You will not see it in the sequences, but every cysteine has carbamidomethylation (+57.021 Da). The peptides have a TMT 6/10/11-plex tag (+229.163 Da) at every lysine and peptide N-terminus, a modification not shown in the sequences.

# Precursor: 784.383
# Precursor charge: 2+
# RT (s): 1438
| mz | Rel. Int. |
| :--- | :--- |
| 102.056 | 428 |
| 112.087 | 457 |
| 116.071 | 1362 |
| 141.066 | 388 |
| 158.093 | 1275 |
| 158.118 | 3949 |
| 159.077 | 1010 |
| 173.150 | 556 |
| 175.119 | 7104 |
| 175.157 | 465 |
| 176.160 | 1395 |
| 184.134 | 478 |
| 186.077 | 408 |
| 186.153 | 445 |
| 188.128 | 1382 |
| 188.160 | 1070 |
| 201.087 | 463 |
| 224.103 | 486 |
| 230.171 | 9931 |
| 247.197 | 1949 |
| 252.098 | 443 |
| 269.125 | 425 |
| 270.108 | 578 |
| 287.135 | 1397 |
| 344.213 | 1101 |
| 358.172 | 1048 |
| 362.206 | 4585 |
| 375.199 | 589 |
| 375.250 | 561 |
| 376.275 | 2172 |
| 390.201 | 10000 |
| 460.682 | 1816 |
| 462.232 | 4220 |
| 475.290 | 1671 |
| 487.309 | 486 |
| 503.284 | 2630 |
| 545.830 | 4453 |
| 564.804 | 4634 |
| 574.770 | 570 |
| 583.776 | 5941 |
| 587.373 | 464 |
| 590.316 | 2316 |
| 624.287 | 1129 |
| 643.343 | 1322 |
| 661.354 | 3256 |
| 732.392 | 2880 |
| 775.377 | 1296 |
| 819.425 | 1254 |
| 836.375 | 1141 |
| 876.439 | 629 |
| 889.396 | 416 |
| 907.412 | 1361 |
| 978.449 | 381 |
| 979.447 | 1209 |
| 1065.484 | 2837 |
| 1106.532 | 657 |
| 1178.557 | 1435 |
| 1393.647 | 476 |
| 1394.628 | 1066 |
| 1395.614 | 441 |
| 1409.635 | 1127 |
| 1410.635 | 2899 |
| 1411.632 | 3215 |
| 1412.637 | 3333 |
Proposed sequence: CLSAASGTESAER, 99%
Modifications: only the fixed ones
Elemental formula: C59[13C]4H107N18[15N]O25S
Calculated monoisotopic mass: 1566.7511 Da
Bonds covered: 10 of 12
Protein: Retinoblastoma-like protein 2 (Rbl2, Q64700)
Organism: Mus musculus
Measured neutral mass: 1566.751 Da
Stretches of unproven order: T8-E9, A11-E12
Fragment assignments:
* 390.201 = b1
* 230.171 = tag ion
* 175.119 = y1
* 362.206 = a1
* 462.232 = y4
* 661.354 = b4
* 732.392 = b5
* 1065.484 = y11
* 503.284 = b2
* 590.316 = b3
* 475.290 = a2
* 1178.557 = y12
* 287.135 = y2-17
* 907.412 = y9
* 643.343 = b4-18
* 775.377 = precursor-18^2
* 158.093 = y1-17
* 819.425 = b6
* 836.375 = y8
* 358.172 = y3-17
* 159.077 = SA internal
* 1106.532 = b9
* 876.439 = b7
* 375.199 = y3
* 1393.647 = b12
* 201.087 = AE internal
* 112.087 = imm(R-17)
* 102.056 = imm(E)
* 889.396 = y9-18
* 141.066 = SA-18 internal
* 978.449 = y10

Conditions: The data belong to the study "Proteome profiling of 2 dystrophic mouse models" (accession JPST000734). The sample derives from Mus musculus. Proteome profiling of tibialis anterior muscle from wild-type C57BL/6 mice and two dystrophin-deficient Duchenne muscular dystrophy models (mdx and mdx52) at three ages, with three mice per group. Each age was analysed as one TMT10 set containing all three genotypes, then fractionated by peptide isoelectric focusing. Experimental condition: strain: C57BL/6 background; material: tibialis anterior muscle; health: mixed: healthy and Duchenne muscular dystrophy models; time: 16 weeks of age; multiplexed genotypes: wild type, mdx, mdx52 (3 mice each); fraction: IEF fraction 53. Proteolysis: trypsin. These are HCD spectra acquired on Q Exactive.